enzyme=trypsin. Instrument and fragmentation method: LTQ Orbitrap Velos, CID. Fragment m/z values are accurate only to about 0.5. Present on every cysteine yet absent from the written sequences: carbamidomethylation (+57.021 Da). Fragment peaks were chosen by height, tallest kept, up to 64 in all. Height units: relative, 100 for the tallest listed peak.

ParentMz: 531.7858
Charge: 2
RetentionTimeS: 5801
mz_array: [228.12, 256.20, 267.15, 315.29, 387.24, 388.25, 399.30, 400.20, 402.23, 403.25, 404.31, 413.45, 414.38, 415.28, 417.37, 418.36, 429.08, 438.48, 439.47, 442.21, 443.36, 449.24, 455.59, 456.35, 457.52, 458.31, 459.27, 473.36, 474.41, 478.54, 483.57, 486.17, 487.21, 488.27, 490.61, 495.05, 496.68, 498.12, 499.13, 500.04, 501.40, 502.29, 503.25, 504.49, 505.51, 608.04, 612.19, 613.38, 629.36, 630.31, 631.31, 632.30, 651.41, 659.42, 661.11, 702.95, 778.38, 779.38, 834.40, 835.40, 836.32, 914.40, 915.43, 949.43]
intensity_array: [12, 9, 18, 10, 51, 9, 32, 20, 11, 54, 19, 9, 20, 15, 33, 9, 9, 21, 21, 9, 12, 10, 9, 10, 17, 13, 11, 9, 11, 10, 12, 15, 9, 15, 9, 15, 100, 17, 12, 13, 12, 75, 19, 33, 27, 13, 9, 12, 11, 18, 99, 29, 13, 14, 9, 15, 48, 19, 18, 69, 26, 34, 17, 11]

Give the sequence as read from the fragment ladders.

Precursor neutral mass is 1061.557 Da (m/z 531.7858, charge state 2+).

y ladder as read from the C-terminus, with water plus a proton (19.018) as the base:
y 256.20: +237.18 = a gap of unknown composition
y 403.25: +147.05 = F
y 502.29: +99.04 = V
y 631.31: +129.02 = E
y 778.38: +147.07 = F
y 835.40: +57.02 = G
y 949.43: +114.03 = N
Subtracting the last y ion from MH+: 113.13 = L/I

Together the steps give LNGFEVF(237.18 Da), with each open stretch written as its mass. I and L are not distinguished.

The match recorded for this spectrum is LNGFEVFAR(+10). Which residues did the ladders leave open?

- AR(+10): calculated 237.146, observed 237.18
Calculated mass 1061.553 Da; observed 1061.557 Da.

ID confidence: 0.99
Annotation: 228.12 b2, 256.20 y2, 267.15 b3-H2O, 403.25 y3, 404.31 y3 13C, 502.29 y4, 503.25 y4 13C, 631.31 y5, 632.30 y5 13C, 778.38 y6, 779.38 y6 13C, 835.40 y7, 836.32 y7 13C, 949.43 y8